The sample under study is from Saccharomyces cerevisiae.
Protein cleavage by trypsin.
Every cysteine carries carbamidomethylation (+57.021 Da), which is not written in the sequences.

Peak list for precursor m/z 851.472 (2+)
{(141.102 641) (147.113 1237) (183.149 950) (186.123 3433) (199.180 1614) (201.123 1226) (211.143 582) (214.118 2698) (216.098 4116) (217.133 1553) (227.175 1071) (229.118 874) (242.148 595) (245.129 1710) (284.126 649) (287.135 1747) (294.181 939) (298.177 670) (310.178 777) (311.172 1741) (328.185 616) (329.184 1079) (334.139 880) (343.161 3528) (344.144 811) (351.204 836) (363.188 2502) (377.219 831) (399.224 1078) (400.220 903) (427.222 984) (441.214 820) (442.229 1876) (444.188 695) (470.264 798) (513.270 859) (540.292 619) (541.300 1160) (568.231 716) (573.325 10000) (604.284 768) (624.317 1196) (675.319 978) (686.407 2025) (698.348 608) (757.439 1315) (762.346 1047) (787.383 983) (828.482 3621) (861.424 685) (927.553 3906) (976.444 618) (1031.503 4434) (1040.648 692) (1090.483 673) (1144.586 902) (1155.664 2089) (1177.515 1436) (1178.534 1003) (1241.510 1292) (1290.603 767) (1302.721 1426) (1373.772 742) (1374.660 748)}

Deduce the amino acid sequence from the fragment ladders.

Charge 2+ and m/z 851.472 put the neutral mass of the precursor at 1700.929 Da.

Series: y; read from: C-terminus; start: water plus a proton (19.018):
y1 147.113: +128.095 = K
y3 363.188: +216.075 = a gap (could be D + T, or E + S, in either order)
y5 573.325: +210.137 = a gap (could be L/I + P, in either order)
y6 686.407: +113.082 = L/I
y7 757.439: +71.032 = A
y8 828.482: +71.043 = A
y9 927.553: +99.071 = V
y10 1040.648: +113.095 = L/I
y11 1155.664: +115.016 = D
y12 1302.721: +147.057 = F
y13 1373.772: +71.051 = A
Last y ion to MH+: 328.16 = an unread stretch

b ladder as read from the N-terminus, with a proton (1.007) as the base:
b2 201.123: +200.116 = a gap (could be L/I + S, or T + V, in either order)
b3 329.184: +128.061 = Q
b4 400.220: +71.036 = A

What the steps support is <gap 200.116>QAFDLVAAL<gap 210.137><gap 216.075>K; they leave the rest open. Leu and Ile weigh the same, so both are written L.

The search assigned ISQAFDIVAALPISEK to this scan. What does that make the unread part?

200.116 Da is IS, whose residues add up to 200.116.
210.137 Da is PI, whose residues add up to 210.137.
216.075 Da is SE, whose residues add up to 216.075.
Total: 1700.935 Da calculated, 1700.929 Da from the precursor.

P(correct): 99%
Peak assignments:
y_1: 147.113
b_2: 201.123
internal VAA: 242.148
internal SQA: 287.135
internal PIS: 298.177
b_3-H2O: 311.172
internal DIV: 328.185
b_3: 329.184
internal AFD: 334.139
y_3: 363.188
internal DIVA: 399.224
b_4: 400.220
internal PISE: 427.222
y_5: 573.325
y_6: 686.407
y_7: 757.439
y_8: 828.482
y_9: 927.553
y_10: 1040.648
y_11: 1155.664
y_12: 1302.721
y_13: 1373.772